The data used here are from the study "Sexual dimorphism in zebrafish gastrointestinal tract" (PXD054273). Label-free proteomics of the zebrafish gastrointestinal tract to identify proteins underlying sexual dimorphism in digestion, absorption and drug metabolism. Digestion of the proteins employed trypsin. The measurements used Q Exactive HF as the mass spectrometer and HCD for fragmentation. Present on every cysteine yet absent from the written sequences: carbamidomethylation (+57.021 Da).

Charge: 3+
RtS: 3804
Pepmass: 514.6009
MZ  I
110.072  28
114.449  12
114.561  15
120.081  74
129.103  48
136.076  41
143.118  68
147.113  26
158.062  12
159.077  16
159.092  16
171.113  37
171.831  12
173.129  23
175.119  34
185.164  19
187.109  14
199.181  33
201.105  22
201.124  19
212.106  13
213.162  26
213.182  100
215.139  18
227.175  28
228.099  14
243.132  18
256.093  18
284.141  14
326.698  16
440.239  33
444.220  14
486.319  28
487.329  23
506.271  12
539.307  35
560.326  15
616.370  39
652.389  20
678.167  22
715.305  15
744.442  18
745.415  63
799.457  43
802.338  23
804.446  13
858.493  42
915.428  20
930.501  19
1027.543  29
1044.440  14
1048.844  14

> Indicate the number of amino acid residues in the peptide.
Length: 13 residues.

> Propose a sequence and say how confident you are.
DGTQIPMFLVHQR (99%)

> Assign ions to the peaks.
120.081 [F immonium], 799.457 [y6], 539.307 [y4], 175.119 [y1], 440.239 [y3], 1027.543 [y8], 110.072 [H immonium], 652.389 [y5], 930.501 [y7], 256.093 [b3-H2O], 326.698 [y5^2], 212.106 [y3-NH3^2]

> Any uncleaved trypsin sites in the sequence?
The peptide contains none.

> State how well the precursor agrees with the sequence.
By calculation the m/z is 514.6013, which means an error of -0.8 ppm.

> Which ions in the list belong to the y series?
y1, y3, y4, y5, y6, y7 and y8.

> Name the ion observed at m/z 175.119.
The peak at m/z 175.119 is y1: the last residue (R), charge 1+.